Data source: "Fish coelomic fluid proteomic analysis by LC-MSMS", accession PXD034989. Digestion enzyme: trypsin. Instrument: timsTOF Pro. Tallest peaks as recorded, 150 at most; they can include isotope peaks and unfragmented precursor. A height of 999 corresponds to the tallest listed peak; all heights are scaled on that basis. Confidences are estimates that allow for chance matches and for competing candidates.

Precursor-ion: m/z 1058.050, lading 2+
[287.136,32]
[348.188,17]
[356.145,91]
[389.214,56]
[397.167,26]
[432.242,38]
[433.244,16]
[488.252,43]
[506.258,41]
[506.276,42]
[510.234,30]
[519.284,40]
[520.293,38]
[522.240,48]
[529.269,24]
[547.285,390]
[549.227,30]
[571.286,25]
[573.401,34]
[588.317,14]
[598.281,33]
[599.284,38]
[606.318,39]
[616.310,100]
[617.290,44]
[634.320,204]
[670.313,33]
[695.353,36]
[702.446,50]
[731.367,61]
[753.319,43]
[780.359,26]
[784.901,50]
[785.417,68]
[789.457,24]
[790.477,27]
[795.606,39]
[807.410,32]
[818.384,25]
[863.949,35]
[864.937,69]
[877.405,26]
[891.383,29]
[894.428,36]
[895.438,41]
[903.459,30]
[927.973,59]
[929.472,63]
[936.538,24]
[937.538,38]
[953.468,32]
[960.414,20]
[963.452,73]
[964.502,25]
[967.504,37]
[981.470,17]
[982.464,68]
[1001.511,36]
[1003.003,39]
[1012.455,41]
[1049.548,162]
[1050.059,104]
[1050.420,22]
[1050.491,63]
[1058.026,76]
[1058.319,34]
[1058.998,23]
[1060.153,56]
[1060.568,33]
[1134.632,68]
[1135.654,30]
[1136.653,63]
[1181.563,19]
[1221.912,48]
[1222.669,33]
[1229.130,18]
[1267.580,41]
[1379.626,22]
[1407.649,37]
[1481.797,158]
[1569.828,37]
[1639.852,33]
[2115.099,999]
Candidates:
1. LFQSASPYSPTFSELTIVK (prob. 0.99)
Mods: none
Molecular formula: C99H151N21O30
Share of listed intensity explained: 59%
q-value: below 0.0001
Observed mass: 2114.085 Da
Fragment annotation:
mz,ion
573.401,y5
702.446,y6
789.457,y7
936.538,y8
1134.632,y10
1481.797,y13
784.901,y14++
1639.852,y15
863.949,y16++
927.973,y17++
1001.511,y18++
389.214,b3
547.285,b5
634.320,b6
731.367,b7
894.428,b8
981.470,b9
529.269,b5-H2O
616.310,b6-H2O
617.290,b6-NH3
877.405,b8-NH3
963.452,b9-H2O
606.318,a6
953.468,a9
1049.548,p-NH3++
2115.099,p
287.136,internal-QSA
895.438,b8 isotope
1050.059,p-NH3++ isotope